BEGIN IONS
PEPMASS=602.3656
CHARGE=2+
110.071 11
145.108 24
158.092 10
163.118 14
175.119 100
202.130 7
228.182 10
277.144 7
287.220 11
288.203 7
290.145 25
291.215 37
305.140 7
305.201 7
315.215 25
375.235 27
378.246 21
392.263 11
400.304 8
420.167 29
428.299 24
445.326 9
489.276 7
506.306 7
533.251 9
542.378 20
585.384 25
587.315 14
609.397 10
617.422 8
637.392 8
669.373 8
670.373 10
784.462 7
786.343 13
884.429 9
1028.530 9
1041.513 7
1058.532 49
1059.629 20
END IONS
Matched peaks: 175.119 y1 +R | 288.203 y2 +I | 375.235 y3 +S | 587.315 y5 +PD | 617.422 b3 +(+144.10)-SLK(+144.10) | 158.092 y1-NH3 | 506.306 b7-H2O 2+ | 145.108 whole tag
Top hit: (+144.10)-SLK(+144.10)PDSIR
Match confidence: confident
Lower-ranked matches: n/a
Precursor mass error: -5.0 ppm
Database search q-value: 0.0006
Protein match: Aflatoxin B1 aldehyde reductase member 2 (Akr7a2, Q8CG76)
Residues: 121-128
Measured neutral mass: 1202.717 Da
Residues whose order the peaks leave open: S1-K3, P4-D5

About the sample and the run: Source species: Mus musculus. The sample: material: sperm; itraq mix: Cmtm4 knockout and wild type. enzyme=trypsin. Measurements were performed with Q Exactive as the instrument.